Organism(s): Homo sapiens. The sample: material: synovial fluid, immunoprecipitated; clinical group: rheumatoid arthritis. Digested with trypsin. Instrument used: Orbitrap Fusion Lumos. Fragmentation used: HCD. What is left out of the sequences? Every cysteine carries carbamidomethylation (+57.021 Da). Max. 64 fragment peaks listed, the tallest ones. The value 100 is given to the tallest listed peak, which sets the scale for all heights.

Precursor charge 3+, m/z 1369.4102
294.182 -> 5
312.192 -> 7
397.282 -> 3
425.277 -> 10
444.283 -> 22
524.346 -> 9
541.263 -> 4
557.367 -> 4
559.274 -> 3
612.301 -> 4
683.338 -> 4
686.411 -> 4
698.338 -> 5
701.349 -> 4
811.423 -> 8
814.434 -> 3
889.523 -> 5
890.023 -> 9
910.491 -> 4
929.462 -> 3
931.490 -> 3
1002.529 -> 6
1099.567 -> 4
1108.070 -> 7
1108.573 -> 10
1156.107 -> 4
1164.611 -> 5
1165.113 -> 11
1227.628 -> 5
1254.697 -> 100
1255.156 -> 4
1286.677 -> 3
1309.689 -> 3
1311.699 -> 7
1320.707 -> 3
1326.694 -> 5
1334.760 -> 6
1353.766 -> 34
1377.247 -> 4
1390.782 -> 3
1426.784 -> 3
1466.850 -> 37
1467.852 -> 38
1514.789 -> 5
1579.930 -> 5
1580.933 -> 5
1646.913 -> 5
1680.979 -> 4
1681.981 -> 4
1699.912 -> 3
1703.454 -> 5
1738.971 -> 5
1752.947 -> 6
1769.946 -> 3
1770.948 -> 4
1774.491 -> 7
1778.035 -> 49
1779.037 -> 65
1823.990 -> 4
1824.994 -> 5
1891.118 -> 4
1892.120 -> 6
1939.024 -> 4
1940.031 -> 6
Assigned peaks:
1254.70	y11
1779.04	y16 13C
1778.04	y16
1467.85	y13 13C
1466.85	y13
1353.77	y12
444.28	y4
1165.11	b23^2+
1108.57	b22^2+
425.28	internal LPTI
524.35	internal PTIIV
890.02	y16^2+ 13C
1774.49	y33^2+
312.19	internal LPT
1311.70	b26-H2O^2+
1940.03	b20
1892.12	y17 13C
1580.93	y14 13C
698.34	internal PEQTIE
1646.91	y30^2+
294.18	internal LPT-H2O
889.52	y16^2+
1824.99	b19
1227.63	b13
1703.45	y31^2+
1326.69	b14
1579.93	y14
1738.97	y32^2+
1681.98	y15 13C
1099.57	b22-H2O^2+
683.34	b8-H2O
557.37	y5
1255.16	b25-H2O^2+
1156.11	b23-H2O^2+
612.30	b7-H2O
1377.25	b27^2+
541.26	b6-H2O
686.41	y6
1680.98	y15
1891.12	y17
701.35	b8
1320.71	b26^2+
1426.78	b28^2+
929.46	b10
1390.78	y25^2+
559.27	b6
1309.69	b14-NH3
814.43	b9
Peptide matches:
1. SVSDGIAALDLNAVAN[Deamidated]KIADFELPTIIVPEQTIEIPSIK | 35%
Precursor neutral mass: 4105.209 Da